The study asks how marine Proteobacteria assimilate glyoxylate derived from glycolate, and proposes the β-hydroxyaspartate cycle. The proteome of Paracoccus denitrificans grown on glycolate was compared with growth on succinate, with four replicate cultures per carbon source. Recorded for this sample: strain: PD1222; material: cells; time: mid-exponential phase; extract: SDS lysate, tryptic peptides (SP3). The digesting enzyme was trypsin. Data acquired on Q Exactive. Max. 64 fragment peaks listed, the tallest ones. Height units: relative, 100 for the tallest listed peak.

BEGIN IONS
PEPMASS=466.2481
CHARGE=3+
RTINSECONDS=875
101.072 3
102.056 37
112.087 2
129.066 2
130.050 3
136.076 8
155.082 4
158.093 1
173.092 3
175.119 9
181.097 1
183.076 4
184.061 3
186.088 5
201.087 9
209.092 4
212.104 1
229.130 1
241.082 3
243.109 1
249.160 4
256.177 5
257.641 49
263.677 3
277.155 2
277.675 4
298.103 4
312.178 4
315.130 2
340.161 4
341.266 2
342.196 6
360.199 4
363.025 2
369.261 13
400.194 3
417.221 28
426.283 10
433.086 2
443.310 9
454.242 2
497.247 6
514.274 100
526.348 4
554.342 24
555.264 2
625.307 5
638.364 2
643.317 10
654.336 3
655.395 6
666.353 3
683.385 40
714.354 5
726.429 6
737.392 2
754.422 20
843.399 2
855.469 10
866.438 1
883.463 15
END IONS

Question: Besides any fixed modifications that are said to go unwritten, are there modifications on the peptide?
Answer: Nope.

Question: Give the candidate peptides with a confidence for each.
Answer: RVLGQEAEPGGQR, 99%

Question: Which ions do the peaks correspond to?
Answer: 514.274 = y5, 257.641 = y5²⁺, 683.385 = b6, 102.056 = imm(E), 417.221 = y4, 554.342 = b5, 754.422 = b7, 883.463 = b8, 369.261 = b3, 855.469 = a8, 643.317 = y6, 426.283 = b4, 175.119 = y1, 201.087 = internal EA, 497.247 = y5-NH3, 342.196 = b6²⁺, 726.429 = a7, 186.088 = internal GQ, 714.354 = y7, 256.177 = b2, 625.307 = y6-H2O, 360.199 = y3, 277.675 = b5²⁺, 155.082 = internal PG, 340.161 = internal PGGQ, 526.348 = a5, 183.076 = internal EA-H2O, 101.072 = imm(Q), 666.353 = b6-NH3, 173.092 = internal EA-CO, 400.194 = y4-NH3, 112.087 = imm(R-NH3), 737.392 = b7-NH3, 341.266 = a3, 315.130 = internal GQE, 843.399 = y8, 158.093 = y1-NH3, 866.438 = b8-NH3, 243.109 = internal GGQ, 212.104 = internal PGG

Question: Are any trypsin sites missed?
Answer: Count: 1. Location: after R1.

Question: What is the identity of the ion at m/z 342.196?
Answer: The ion b6²⁺ gives the peak at m/z 342.196; it corresponds to the first 6 residues (RVLGQE), charge 2+.

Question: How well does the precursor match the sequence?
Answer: The theoretical value, m/z 466.2479, yields a relative error of +0.4 ppm.

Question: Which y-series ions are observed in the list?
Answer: y1, y3, y4, y5, y6, y7 and y8.